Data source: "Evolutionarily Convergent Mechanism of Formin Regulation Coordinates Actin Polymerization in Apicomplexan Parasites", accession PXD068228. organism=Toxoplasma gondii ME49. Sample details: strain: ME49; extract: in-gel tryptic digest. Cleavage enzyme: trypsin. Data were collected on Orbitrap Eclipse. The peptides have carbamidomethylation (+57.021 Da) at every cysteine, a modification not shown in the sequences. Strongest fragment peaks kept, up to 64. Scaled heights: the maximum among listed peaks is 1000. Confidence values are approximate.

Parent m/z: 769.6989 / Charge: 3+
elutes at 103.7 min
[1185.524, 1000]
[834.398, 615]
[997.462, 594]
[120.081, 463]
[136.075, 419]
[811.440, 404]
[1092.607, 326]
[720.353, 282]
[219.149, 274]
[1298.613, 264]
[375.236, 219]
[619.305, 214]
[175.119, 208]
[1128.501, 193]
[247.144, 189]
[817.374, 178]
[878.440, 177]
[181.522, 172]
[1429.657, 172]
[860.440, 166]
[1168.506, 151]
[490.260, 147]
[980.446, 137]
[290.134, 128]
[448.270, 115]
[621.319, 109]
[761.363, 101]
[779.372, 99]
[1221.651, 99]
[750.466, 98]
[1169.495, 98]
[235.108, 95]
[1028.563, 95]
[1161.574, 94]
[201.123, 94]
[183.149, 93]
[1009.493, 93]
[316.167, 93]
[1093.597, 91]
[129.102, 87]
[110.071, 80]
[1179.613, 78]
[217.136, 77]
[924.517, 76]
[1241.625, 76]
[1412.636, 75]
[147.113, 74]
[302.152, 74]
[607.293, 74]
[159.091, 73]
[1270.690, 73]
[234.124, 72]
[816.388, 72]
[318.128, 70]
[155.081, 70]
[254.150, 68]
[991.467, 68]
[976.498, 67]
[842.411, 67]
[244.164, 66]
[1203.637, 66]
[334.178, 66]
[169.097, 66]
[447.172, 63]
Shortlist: {"VFSFSGPGVMLGMYNTEDSIR": "99%"}
PTMs: none
Molecular formula: C102H155N25O32S2
Error: +1.6 ppm
Intensity explained: 70%
Bond coverage: 14 of 20
From protein: isocitrate dehydrogenase (NADP(+)) (TGME49_313140, S8EUA8)
Species: Toxoplasma gondii
Order not shown by the fragments: V1-F2, F4-G8, S19-I20
Peak assignments:
* 175.12 = y1
* 375.24 = y3
* 490.26 = y4
* 619.31 = y5
* 720.35 = y6
* 834.40 = y7
* 997.46 = y8
* 1128.50 = y9
* 1185.52 = y10
* 1298.61 = y11
* 1429.66 = y12
* 247.14 = b2
* 334.18 = b3
* 779.37 = b8
* 878.44 = b9
* 1009.49 = b10
* 816.39 = y7-H2O
* 817.37 = y7-NH3
* 980.45 = y8-NH3
* 1168.51 = y10-NH3
* 1412.64 = y12-NH3
* 316.17 = b3-H2O
* 607.29 = b6-H2O
* 761.36 = b8-H2O
* 860.44 = b9-H2O
* 991.47 = b10-H2O
* 1161.57 = b12-H2O
* 219.15 = a2
* 155.08 = int(GP)
* 201.12 = int(SI)
* 235.11 = int(FS)
* 254.15 = int(PGV)
* 302.15 = int(MLG)
* 120.08 = imm(F)
* 136.08 = imm(Y)